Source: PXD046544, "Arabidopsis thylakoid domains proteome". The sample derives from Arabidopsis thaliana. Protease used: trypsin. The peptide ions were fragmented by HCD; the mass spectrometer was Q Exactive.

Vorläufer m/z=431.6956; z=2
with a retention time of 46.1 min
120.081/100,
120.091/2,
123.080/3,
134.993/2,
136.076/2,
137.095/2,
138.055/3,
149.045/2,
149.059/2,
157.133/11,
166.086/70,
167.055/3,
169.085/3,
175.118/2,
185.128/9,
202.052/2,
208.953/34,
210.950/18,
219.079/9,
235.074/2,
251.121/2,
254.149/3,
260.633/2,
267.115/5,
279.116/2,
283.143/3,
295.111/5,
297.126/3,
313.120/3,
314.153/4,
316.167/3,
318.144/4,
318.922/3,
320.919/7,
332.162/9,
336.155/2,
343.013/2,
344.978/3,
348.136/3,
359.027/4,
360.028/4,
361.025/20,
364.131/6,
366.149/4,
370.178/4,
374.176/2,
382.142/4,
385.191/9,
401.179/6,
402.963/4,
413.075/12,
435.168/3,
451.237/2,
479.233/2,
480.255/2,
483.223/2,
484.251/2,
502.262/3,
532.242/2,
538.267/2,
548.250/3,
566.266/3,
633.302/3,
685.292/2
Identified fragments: 166.086 = y1; 297.126 = y2; 185.128 = b2; 332.162 = b3; 479.233 = b4; 566.266 = b5; 279.116 = y2-H2O; 366.149 = y3-H2O; 314.153 = b3-H2O; 502.262 = b5-CH4SO; 548.250 = b5-H2O; 633.302 = b6-CH4SO; 157.133 = a2; 451.237 = a4; 538.267 = a5; 219.079 = AM[Oxidation] internal; 267.115 = M[Oxidation]F-CO internal; 295.111 = M[Oxidation]F internal; 364.131 = M[Oxidation]FS-H2O internal; 382.142 = M[Oxidation]FS internal; 120.081 = Imm-F
Top hit: LAM[Oxidation]FSMF
ID confidence: confident
Modifications: oxidation on M3; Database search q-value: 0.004; Neutral mass: 861.377 Da; Cleavage: one end was not made by the enzyme; Order not shown by the fragments: L1-A2